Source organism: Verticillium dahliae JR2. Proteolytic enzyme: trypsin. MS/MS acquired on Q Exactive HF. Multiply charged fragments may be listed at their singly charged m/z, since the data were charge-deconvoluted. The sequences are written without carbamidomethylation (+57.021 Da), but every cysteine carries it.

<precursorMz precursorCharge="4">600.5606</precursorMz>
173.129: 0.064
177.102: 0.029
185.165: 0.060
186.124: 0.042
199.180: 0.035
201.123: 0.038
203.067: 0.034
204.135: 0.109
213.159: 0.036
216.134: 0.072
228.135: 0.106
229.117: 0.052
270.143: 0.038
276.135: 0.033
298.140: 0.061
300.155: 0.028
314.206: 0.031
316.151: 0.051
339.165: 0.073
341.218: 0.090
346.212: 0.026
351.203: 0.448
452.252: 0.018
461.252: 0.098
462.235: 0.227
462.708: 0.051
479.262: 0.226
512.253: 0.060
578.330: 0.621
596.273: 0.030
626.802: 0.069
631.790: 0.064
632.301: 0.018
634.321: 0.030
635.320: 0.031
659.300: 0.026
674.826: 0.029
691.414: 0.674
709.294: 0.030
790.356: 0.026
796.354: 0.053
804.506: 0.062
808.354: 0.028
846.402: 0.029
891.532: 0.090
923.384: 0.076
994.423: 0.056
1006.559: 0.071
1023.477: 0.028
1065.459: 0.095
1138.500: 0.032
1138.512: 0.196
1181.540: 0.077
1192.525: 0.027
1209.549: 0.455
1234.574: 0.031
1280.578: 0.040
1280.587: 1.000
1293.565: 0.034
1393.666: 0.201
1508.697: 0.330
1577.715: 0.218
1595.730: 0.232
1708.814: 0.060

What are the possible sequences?
SKGGDVDHQVDAALDSLLVQFGK (confidence 99%)

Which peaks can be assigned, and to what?
173.129 is SL-28 internal, 185.165 is LV-28 internal, 186.124 is y2-18, 201.123 is SL internal, 203.067 is DS internal, 204.135 is y2, 213.159 is LV internal, 216.134 is b2, 228.135 is QV internal, 229.117 is LD internal, 276.135 is QF internal, 298.140 is LDS-18 internal, 300.155 is ALD internal, 314.206 is SLL internal, 316.151 is LDS internal, 341.218 is LVQ internal, 346.212 is y6(2+), 351.203 is y3, 461.252 is y4-18, 462.235 is y4-17, 462.708 is b9(2+), 479.262 is y4, 578.330 is y5, 596.273 is b12-18(2+), 631.790 is b13-18(2+), 659.300 is b7, 691.414 is y6, 796.354 is b8, 804.506 is y7, 846.402 is b17-17(2+), 891.532 is y8, 1006.559 is y9, 1023.477 is b10, 1138.512 is b11, 1192.525 is b12-17, 1209.549 is b12, 1280.587 is b13, 1393.666 is b14, 1508.697 is b15, 1577.715 is b16-18, 1595.730 is b16, 1708.814 is b17